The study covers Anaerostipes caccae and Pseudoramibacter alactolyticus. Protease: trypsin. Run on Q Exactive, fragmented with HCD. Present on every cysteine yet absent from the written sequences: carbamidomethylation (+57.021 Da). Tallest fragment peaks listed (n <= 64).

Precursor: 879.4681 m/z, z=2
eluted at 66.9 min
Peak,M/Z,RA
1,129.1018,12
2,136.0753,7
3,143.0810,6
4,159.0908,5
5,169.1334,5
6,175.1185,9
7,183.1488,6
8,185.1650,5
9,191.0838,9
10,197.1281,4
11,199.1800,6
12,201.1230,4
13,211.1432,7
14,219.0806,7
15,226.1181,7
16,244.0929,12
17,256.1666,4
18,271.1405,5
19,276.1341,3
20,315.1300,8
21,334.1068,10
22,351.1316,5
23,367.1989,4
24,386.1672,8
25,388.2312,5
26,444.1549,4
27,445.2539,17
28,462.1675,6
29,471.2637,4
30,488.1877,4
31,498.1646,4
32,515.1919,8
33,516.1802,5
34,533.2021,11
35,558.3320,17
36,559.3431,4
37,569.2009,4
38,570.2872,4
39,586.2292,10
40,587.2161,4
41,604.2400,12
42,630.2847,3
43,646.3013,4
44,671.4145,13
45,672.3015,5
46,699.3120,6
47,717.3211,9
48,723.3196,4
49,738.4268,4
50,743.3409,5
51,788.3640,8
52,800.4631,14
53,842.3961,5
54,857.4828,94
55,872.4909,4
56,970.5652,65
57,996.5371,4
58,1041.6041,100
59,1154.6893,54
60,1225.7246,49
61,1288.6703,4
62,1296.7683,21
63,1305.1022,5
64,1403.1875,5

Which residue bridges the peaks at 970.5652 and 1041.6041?
The match is alanine (A): gap 71.0389, residue mass 71.0371.

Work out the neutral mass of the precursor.
That works out to 1756.922 Da: (m/z − 1.00728) × 2.

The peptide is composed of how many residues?
Peptide length = 18 residues.

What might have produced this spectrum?
SMDQAALALGEIIGAAAR - very strong

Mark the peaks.
mz,ion
175.1185,y1
388.2312,y4
445.2539,y5
558.3320,y6
671.4145,y7
800.4631,y8
857.4828,y9
970.5652,y10
1041.6041,y11
1154.6893,y12
1225.7246,y13
1296.7683,y14
219.0806,b2
334.1068,b3
462.1675,b4
533.2021,b5
604.2400,b6
717.3211,b7
788.3640,b8
444.1549,b4-H2O
515.1919,b5-H2O
516.1802,b5-NH3
586.2292,b6-H2O
587.2161,b6-NH3
699.3120,b7-H2O
191.0838,a2
143.0810,int. AA
244.0929,int. DQ
256.1666,int. AAL
271.1405,int. QAA
315.1300,int. DQA
386.1672,int. DQAA

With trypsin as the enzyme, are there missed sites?
No, none.

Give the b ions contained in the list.
b2, b3, b4, b5, b6, b7 and b8.